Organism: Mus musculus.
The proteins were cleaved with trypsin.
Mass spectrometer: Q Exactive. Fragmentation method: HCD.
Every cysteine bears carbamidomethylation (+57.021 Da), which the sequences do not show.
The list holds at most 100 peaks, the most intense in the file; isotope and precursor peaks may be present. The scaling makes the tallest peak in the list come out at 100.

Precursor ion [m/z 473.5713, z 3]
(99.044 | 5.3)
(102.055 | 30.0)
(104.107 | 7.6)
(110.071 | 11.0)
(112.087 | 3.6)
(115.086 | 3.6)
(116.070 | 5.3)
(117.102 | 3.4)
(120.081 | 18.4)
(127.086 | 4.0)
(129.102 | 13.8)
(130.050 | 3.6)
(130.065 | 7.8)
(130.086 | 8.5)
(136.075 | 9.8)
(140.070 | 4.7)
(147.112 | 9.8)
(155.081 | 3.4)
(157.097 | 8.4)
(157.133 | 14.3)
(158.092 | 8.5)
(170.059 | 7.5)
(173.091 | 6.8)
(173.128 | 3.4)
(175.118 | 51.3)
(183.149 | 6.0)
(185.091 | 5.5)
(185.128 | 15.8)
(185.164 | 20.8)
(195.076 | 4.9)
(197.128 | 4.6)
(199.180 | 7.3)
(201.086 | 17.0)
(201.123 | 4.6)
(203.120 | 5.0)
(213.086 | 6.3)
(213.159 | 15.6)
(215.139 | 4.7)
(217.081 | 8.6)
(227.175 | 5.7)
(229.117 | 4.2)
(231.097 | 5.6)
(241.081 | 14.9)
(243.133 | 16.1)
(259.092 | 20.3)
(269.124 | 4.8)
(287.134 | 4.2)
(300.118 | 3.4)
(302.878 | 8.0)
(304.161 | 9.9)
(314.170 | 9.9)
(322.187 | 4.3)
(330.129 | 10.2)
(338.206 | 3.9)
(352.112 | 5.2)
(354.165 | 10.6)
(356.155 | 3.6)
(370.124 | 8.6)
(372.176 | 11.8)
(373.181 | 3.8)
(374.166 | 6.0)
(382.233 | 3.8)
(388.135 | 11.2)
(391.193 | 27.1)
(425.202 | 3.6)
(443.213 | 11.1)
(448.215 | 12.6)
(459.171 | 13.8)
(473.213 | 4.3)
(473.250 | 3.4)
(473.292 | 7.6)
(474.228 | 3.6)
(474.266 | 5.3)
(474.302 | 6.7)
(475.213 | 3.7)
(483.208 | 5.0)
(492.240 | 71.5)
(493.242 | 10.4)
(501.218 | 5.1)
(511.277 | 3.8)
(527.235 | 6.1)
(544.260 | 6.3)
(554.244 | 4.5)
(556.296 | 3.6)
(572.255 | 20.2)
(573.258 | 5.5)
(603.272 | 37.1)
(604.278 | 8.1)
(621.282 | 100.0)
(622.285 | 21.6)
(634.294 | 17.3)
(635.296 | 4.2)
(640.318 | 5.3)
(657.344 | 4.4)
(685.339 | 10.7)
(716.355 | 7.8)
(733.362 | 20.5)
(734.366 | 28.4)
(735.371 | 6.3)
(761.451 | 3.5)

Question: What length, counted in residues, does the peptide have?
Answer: Residue count: 12.

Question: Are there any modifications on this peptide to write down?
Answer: Yes. Modification(s): deamidation on Q4.

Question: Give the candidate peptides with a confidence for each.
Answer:
#1 LAEQ(+0.98)ELIETSER - confident, 99%

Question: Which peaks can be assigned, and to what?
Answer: 175.118 [y1], 304.161 [y2], 391.193 [y3], 492.240 [y4], 621.282 [y5], 734.366 [y6], 185.128 [b2], 314.170 [b3], 443.213 [b4], 572.255 [b5], 685.339 [b6], 158.092 [y1-NH3], 287.134 [y2-NH3], 373.181 [y3-H2O], 374.166 [y3-NH3], 474.228 [y4-H2O], 475.213 [y4-NH3], 603.272 [y5-H2O], 716.355 [y6-H2O], 425.202 [b4-H2O], 554.244 [b5-H2O], 157.133 [a2], 544.260 [a5], 657.344 [a6], 173.091 [int AE-CO], 199.180 [int LI-CO], 201.086 [int AE], 213.086 [int ET-H2O], 215.139 [int EL-CO], 217.081 [int SE], 227.175 [int LI], 231.097 [int ET], 241.081 [int EQ(+0.98)-H2O], 243.133 [int EL], 259.092 [int EQ(+0.98)], 330.129 [int AEQ(+0.98)], 354.165 [int Q(+0.98)EL-H2O], 370.124 [int EQ(+0.98)E-H2O], 372.176 [int Q(+0.98)EL], 388.135 [int EQ(+0.98)E], 459.171 [int AEQ(+0.98)E], 501.218 [int EQ(+0.98)EL], 102.055 [immonium E], 112.087 [immonium R-NH3], 493.242 [y4 M+1], 573.258 [b5 M+1], 604.278 [y5-H2O M+1], 622.285 [y5 M+1], 735.371 [y6 M+1]